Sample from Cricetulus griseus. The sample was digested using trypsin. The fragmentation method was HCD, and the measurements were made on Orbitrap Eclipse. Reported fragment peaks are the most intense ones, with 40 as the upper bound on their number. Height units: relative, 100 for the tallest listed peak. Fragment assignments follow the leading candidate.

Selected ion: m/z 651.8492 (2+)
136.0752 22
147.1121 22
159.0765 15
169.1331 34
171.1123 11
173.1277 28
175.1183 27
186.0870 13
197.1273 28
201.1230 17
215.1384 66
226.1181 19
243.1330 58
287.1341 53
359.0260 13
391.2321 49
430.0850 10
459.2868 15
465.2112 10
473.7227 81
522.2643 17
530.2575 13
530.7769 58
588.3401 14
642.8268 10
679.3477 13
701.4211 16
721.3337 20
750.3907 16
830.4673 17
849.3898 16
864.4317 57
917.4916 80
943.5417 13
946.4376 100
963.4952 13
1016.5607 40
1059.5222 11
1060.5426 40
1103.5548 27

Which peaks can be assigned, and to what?
147.1121,y1
159.0765,b2
287.1341,b3
459.2868,y4
588.3401,y5
701.4211,y6
830.4673,y7
917.4916,y8
1016.5607,y9

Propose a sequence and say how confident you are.
TGQVSELEAQLK
Chance of being right: 99%
Likely also present: ELPVNAQNYVR [z=2] - y1 175.1183, b2 243.1330, y5 679.3477, y6 750.3907, y7 864.4317, y8 963.4952